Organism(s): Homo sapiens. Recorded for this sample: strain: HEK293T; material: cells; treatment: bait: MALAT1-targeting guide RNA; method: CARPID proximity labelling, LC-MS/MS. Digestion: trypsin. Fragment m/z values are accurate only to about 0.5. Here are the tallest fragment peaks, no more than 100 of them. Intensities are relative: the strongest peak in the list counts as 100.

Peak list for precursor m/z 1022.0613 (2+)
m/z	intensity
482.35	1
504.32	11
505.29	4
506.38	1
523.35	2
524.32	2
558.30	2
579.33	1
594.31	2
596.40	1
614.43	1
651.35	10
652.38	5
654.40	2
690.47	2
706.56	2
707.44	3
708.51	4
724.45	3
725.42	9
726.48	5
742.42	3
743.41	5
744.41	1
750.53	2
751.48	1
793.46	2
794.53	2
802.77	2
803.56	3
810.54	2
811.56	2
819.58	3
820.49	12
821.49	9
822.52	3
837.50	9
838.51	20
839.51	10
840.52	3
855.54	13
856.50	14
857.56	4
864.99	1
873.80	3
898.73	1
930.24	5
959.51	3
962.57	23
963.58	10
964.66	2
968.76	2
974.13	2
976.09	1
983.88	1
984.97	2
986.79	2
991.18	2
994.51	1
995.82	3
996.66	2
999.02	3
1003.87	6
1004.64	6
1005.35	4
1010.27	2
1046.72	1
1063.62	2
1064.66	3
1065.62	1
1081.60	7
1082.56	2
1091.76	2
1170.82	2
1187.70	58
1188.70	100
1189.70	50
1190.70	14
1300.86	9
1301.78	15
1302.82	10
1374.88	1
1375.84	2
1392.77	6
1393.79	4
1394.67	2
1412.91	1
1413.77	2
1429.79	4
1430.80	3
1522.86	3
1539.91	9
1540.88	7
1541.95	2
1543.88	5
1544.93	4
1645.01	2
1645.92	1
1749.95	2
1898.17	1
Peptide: ALLTTNQLPQ[+0.9840]PDVFPLFK (prob. 75%); alternatively ALLTTNQ[+0.9840]LPQPDVFPLFK (prob. 20%)
The peaks do not settle the modification site.
Protein's organism: Homo sapiens
Neutral mass: 2042.108 Da
Matched peaks (top candidate):
y10+	1188.70
y10+ M+1	1189.70
y8+	962.57
b8-NH3+	838.51
y11+	1301.78
b8+	855.54
y4+	504.32
y8+ M+1	963.58
b8-NH3+ M+1	839.51
y11+ M+1	1302.82
y5+	651.35
b8-H2O+	837.50
b14+	1539.91
b7-NH3+	725.42
b14+ M+1	1540.88
b10+	1081.60
b13+	1392.77
y13+	1543.88
y5+ M+1	652.38
y16++	930.24
b7-NH3+ M+1	726.48
b13+ M+1	1393.79
y4+ M+1	505.29
y12+	1429.79
y13+ M+1	1544.93
y12+ M+1	1430.80
b10-NH3+	1064.66
b14-NH3+	1522.86
b7-H2O+	724.45
b7+	742.42
y6+	750.53
y9+	1091.76
b10+ M+1	1082.56
y6+ M+1	751.48
b10-NH3+ M+1	1065.62